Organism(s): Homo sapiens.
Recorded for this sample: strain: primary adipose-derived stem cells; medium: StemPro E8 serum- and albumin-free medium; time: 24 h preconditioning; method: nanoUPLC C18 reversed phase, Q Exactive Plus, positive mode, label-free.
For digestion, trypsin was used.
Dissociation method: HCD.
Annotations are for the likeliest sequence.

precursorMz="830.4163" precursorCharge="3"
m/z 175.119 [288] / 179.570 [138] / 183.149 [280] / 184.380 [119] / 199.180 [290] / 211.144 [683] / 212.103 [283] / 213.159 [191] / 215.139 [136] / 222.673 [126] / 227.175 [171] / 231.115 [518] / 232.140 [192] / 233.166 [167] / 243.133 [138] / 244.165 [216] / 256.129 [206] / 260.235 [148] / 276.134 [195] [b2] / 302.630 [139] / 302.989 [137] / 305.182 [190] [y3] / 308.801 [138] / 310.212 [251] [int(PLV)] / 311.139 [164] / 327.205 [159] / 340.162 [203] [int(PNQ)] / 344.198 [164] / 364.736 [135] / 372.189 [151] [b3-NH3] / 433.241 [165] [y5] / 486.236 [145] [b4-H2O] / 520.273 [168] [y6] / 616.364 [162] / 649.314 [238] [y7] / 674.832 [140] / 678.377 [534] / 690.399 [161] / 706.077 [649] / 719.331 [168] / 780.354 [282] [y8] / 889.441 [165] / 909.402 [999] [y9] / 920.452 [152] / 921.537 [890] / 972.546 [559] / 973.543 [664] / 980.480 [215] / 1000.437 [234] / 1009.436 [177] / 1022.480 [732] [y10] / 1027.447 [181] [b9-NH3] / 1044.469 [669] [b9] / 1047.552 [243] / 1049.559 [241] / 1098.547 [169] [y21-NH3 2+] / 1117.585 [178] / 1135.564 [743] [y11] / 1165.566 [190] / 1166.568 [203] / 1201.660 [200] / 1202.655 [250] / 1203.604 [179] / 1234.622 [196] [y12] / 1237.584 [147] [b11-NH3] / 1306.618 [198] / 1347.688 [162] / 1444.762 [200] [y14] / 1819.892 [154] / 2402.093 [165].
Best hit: QFIDSNPNQPLVILEMESGASAK with an M+1 precursor [strong]
Mods: none | Formula: C108H174N28O37S | Calculated monoisotopic mass: 2487.2315 Da | Intensity explained: 32% | Bond coverage: 11 of 22 | Protein match: Alanine--tRNA ligase, cytoplasmic (AARS1, P49588) | Residues: 847-869 | Protein's organism: Homo sapiens | Residues the ladder does not order: Q1-F2, I3-Q9, P10-L11, G19-A20, S21-K23